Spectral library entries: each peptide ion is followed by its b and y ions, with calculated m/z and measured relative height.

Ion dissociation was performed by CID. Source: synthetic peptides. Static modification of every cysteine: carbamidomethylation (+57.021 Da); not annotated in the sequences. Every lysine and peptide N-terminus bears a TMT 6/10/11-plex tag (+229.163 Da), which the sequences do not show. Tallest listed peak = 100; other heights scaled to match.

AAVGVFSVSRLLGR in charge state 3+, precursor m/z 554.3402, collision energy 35
175.119(9) y1+
229.658(1) y4++
232.140(13) y2+
301.207(13) b1+
307.708(2) y5++
345.224(13) y3+
351.224(6) y6++
372.244(15) b2+
400.759(7) y7++
444.275(7) y8++
458.309(31) y4+
471.313(22) b3+
517.809(7) y9++
528.334(69) b4+
567.343(3) y10++
595.854(23) y11++
602.356(38) b10++
614.410(1) y5+
627.403(100) b5+
645.388(27) y12++
658.898(17) b11++
680.907(30) y13++
701.442(14) y6+
715.440(45) b12++
743.951(92) b13++
774.471(20) b6+
800.510(2) y7+
861.503(17) b7+
887.542(3) y8+
960.572(2) b8+
1034.611(2) y9+
1047.604(1) b9+

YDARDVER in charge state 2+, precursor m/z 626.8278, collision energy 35
304.162(3) y2+
368.203(4) b4++
373.201(10) y6++
393.234(8) b1+
403.230(75) y3+
425.716(7) b5++
430.715(1) y7++
475.251(2) b6++
508.260(100) b2+
518.257(22) y4+
539.772(33) b7++
579.298(3) b3+
674.358(2) y5+
735.399(12) b4+
745.395(61) y6+
850.426(78) b5+
860.422(5) y7+
949.494(3) b6+
1078.537(58) b7+

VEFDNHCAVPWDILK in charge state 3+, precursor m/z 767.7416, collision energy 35
376.276(7) y1+
458.281(1) b2+
486.243(4) b6++
489.360(12) y2+
500.805(16) y6++
550.339(2) y7++
566.258(23) b7++
601.777(36) b8++
602.444(58) y3+
651.311(97) b9++
699.837(2) b10++
717.471(9) y4+
720.377(11) b4+
734.403(2) y10++
791.424(6) y11++
792.877(3) b11++
834.419(4) b5+
850.390(12) b12++
903.550(4) y5+
906.932(4) b13++
922.472(1) y13++
963.474(6) b14++
971.478(4) b6+
1000.603(100) y6+
1099.671(5) y7+
1170.708(4) y8+
1202.546(1) b8+
1301.615(9) b9+
1330.739(1) y9+